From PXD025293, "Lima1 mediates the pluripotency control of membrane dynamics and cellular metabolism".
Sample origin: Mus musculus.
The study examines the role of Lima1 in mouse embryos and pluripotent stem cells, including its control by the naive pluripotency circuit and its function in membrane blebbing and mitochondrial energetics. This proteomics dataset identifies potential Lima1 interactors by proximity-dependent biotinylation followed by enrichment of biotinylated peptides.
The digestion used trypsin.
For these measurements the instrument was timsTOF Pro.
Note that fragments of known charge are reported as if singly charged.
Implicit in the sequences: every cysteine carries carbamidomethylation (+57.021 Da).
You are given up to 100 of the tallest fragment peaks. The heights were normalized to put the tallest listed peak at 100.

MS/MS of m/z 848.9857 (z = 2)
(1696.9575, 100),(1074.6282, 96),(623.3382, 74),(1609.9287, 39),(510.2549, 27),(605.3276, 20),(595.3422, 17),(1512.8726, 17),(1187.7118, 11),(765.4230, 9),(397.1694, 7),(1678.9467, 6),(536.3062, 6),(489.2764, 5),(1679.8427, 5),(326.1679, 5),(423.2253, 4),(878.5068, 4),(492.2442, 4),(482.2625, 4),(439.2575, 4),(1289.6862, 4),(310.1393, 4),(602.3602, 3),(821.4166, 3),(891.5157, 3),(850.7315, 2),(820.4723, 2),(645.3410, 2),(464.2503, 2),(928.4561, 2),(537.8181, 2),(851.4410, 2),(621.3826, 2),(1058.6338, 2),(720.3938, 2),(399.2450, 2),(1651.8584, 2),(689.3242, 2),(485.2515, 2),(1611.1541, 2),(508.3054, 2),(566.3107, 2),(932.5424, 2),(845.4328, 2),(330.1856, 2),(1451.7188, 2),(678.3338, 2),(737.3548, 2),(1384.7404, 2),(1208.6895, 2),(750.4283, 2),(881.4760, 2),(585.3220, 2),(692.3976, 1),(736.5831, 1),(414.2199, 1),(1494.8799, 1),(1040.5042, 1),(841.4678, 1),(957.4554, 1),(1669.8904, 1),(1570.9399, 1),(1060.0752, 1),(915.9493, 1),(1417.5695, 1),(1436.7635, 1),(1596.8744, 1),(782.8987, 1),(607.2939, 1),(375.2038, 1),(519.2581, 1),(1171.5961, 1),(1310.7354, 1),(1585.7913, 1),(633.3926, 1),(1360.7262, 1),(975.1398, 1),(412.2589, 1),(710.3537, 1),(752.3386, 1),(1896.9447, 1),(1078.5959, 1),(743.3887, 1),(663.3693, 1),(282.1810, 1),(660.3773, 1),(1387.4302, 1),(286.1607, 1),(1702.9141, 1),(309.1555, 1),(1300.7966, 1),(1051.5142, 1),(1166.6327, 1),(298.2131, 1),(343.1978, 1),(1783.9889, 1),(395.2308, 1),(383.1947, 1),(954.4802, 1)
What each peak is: 310.1393 -> PPD internal, 326.1679 -> PDL internal, 397.1694 -> b4, 423.2253 -> PPDL internal, 439.2575 -> PDLL internal, 482.2625 -> a5, 489.2764 -> y4, 492.2442 -> b5-H2O, 510.2549 -> b5, 536.3062 -> PPDLL internal, 537.8181 -> y9 2+, 595.3422 -> a6, 602.3602 -> y5, 605.3276 -> b6-H2O, 623.3382 -> b6, 692.3976 -> a7, 720.3938 -> b7, 765.4230 -> y6, 878.5068 -> y7, 932.5424 -> b9, 1074.6282 -> y9, 1187.7118 -> y10, 1208.6895 -> b11, 1300.7966 -> y11, 1512.8726 -> y13, 1609.9287 -> y14, 1696.9575 -> p
Candidates, best first:
#1 SPPDLLPVLYLSLNR | 0.99
PTMs: none; Formula: C79H129N19O22; Theoretical neutral mass: 1695.9560 Da; Error: +0.5 ppm; Bond coverage: 10 of 14; From protein: DNA ligase 1 (Lig1, P37913); Location: 321-335; Protein's organism: Mus musculus; Measured neutral mass: 1695.957 Da; Termini: one end was not made by the enzyme